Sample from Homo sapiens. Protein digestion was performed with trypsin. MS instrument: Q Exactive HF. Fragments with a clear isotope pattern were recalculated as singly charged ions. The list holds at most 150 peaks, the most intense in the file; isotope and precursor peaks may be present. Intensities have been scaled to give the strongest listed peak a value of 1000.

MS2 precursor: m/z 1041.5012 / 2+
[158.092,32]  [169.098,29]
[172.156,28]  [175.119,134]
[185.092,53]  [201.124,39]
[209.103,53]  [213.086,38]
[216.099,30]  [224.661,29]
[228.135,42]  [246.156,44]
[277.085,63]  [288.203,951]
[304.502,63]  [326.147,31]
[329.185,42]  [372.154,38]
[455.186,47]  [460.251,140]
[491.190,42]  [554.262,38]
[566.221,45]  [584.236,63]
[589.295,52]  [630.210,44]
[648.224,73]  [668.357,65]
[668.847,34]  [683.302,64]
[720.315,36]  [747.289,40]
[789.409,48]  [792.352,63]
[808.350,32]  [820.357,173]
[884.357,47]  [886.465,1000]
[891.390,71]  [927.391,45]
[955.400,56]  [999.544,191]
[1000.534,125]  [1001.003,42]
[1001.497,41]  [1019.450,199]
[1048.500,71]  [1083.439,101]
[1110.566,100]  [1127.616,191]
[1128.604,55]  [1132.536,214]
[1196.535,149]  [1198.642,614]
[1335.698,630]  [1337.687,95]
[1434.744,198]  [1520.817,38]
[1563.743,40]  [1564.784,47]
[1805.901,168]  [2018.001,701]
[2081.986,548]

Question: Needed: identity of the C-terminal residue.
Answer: The residue is arginine (R).

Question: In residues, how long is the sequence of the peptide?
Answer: Number of residues: 20.

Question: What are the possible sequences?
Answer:
- M[Oxidation]EGGGAEVHAQLPSLEGDLR (0.99)

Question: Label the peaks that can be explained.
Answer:
y1: 175.12
y2: 288.20
y4: 460.25
y5: 589.30
y7: 789.41
y8: 886.47
y9: 999.54
y10: 1127.62
y11: 1198.64
y12: 1335.70
y12++: 668.36
y18: 1805.90
b2: 277.09
b7: 648.22
b8: 747.29
b9: 884.36
b10: 955.40
b11: 1083.44
b12: 1196.54
y1-NH3: 158.09
y10-NH3: 1110.57
b2-CH4SO: 213.09
b6-CH4SO: 455.19
b7-H2O: 630.21
b8-CH4SO: 683.30
b9-CH4SO: 820.36
b10-CH4SO: 891.39
b11-CH4SO: 1019.45
b12-CH4SO: 1132.54
prec: 2081.99
internal-PS: 185.09
internal-SL: 201.12
internal-HA: 209.10

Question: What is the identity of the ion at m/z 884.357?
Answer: m/z 884.357 is identified as b9, representing the first 9 residues (MEGGGAEVH), charge 1+.

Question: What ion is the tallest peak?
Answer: m/z 886.465 = y8; the last 8 residues (PSLEGDLR), charge 1+.

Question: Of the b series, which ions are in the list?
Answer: b2, b7, b8, b9, b10, b11 and b12.